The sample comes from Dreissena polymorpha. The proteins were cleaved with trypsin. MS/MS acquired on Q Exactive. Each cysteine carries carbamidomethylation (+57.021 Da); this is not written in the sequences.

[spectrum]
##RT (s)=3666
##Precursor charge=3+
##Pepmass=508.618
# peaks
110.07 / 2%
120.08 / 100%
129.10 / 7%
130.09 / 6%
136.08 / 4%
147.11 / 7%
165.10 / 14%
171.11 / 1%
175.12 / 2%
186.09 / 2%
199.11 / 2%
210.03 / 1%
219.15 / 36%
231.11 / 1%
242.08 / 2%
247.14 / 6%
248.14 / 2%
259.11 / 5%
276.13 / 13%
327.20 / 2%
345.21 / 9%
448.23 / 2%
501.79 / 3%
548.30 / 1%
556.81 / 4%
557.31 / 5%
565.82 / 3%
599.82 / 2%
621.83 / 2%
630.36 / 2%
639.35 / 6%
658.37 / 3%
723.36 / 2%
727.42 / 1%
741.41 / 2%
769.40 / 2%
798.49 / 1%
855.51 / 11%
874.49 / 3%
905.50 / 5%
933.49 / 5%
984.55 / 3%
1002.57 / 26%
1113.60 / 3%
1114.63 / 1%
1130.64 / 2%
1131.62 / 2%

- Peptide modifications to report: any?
  None to report.

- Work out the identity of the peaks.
  y1 +K 147.11
y3 +PT 345.21
y7 798.49
y8 +G 855.51
y9 +F 1002.57
y9^2+ 501.79
y10 +Q 1130.64
y10^2+ 565.82
y11^2+ +F 639.35
b2 +FV 247.14
y1-H2O 129.10
y1-NH3 130.09
y3-H2O 327.20
y9-H2O 984.55
y10-NH3 1113.60
y10-H2O^2+ 556.81
y10-NH3^2+ 557.31
a2 219.15
internal PT-CO 171.11
internal PT 199.11
internal FQ-CO 248.14
internal FQ 276.13
internal FGSR 448.23
F immonium 120.08

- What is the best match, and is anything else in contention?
  FVFQFGSRPLPTK 99%